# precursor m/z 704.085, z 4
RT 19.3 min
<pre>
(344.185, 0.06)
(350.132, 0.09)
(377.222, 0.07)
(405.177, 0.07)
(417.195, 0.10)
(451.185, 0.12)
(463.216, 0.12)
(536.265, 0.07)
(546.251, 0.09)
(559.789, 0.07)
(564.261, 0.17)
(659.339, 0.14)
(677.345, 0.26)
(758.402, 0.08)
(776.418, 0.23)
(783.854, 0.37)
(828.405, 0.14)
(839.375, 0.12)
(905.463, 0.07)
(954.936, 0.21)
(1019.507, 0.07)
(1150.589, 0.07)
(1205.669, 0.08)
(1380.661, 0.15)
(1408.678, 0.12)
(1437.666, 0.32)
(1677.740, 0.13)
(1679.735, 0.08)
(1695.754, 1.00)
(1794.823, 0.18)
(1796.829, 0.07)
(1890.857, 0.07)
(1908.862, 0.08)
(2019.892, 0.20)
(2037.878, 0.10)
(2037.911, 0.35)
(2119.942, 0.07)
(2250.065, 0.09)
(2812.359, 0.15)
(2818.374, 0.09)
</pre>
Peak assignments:
y3: 377.222
y7: 828.405
y12: 1380.661
y13: 1437.666
y14^2: 783.854
y15: 1695.754
y16: 1794.823
y17: 1908.862
y17^2: 954.936
y18: 2037.911
y20: 2250.065
b4: 417.195
b5: 564.261
b6: 677.345
b7: 776.418
b8: 905.463
b9: 1019.507
y15-18: 1677.740
y15-18^2: 839.375
y17-18: 1890.857
y18-18: 2019.892
y19-17: 2119.942
b5-18: 546.251
b6-18: 659.339
b7-18: 758.402
int. DSF: 350.132
int. TDSF: 451.185
int. DSFL: 463.216
Likeliest peptide: LTDSFLVENVEEGC[+57.0215]AHAIHNAEVMK - possible, 60%; or LTDSFLVENVEEGC[+57.0215]AHALHNAEVMK - unlikely, 35%

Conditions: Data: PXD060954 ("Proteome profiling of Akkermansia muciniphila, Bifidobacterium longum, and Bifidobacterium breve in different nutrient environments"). organism=Akkermansia muciniphila ATCC BAA-835. Recorded for this sample: strain: ATCC BAA-835; treatment: monoculture; medium: BHI base medium; material: cell pellet; time: 24 h. Proteins were digested with trypsin. Instrument: timsTOF Pro.